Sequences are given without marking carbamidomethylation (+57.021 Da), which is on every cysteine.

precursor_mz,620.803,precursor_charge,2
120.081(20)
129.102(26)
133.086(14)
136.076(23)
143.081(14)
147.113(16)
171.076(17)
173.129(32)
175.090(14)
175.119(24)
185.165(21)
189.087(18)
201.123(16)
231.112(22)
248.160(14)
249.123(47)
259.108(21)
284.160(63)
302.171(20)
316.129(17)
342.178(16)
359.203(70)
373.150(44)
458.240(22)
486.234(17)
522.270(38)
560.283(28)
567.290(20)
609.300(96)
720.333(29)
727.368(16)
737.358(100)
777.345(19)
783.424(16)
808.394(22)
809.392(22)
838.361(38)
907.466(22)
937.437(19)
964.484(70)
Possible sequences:
#1 EFGGLQSYPSR (99%)
Chemical formula: C55H81N15O18 | Calculated monoisotopic mass: 1239.5884 Da | Explained intensity: 55% | Cleavages seen: 7 of 10 | Observed mass: 1239.591 Da | Order not fixed by the main ion series: E1-F2, G4-L5, P9-S10
Explained peaks: 737.36: y6, 609.30: y5, 964.48: y9, 359.20: y3, 249.12: a2, 373.15: b4-H2O, 522.27: y4, 720.33: y6-NH3, 175.12: y1, 136.08: immonium Y, 907.47: y8, 259.11: b2-H2O, 120.08: immonium F, 316.13: b3-H2O, 486.23: b5-H2O, 342.18: y3-NH3

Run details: Digestion protease: trypsin. Instrument used: Q Exactive. Fragmentation used: HCD.